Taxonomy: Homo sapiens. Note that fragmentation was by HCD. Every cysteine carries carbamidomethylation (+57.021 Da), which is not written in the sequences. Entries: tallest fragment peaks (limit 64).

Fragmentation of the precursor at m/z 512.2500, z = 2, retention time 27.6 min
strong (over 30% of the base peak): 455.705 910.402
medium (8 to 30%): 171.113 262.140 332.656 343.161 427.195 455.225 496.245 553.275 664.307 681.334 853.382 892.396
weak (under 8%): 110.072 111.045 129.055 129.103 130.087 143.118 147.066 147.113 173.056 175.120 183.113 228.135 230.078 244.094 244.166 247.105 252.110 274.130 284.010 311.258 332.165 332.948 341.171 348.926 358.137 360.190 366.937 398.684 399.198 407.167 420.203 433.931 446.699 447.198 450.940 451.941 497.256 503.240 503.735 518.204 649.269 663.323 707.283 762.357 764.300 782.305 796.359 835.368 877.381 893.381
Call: IGGDQGPHDK
Match confidence: probable, 90%
Modified residues: none
Chemical formula: C42H66N14O16
Explained intensity: 81%
Backbone bonds with an ion: 8 of 9
Protein match: DNA-binding protein RFX5 (RFX5, P48382)
Taxon: Homo sapiens
Annotation: {"910.402": "y9", "455.705": "y9++", "853.382": "y8", "553.275": "y5", "171.113": "b2", "664.307": "y6-NH3", "681.334": "y6", "427.195": "y8++", "262.140": "y2", "343.161": "b4", "892.396": "y9-H2O", "332.656": "y6-NH3++", "147.113": "y1", "796.359": "y7", "893.381": "y9-NH3", "143.118": "a2", "663.323": "y6-H2O", "762.357": "b8", "503.735": "parent-NH3++", "129.103": "y1-H2O", "228.135": "b3", "399.198": "y3", "503.240": "parent-H2O++", "230.078": "internal GGD", "877.381": "b9", "407.167": "internal GPHD", "130.087": "y1-NH3", "341.171": "y6++", "332.165": "y6-H2O++", "358.137": "internal GGDQ", "110.072": "imm H", "398.684": "y7++", "835.368": "y8-H2O", "244.094": "internal DQ", "446.699": "y9-H2O++", "173.056": "internal GD", "420.203": "internal QGPH"}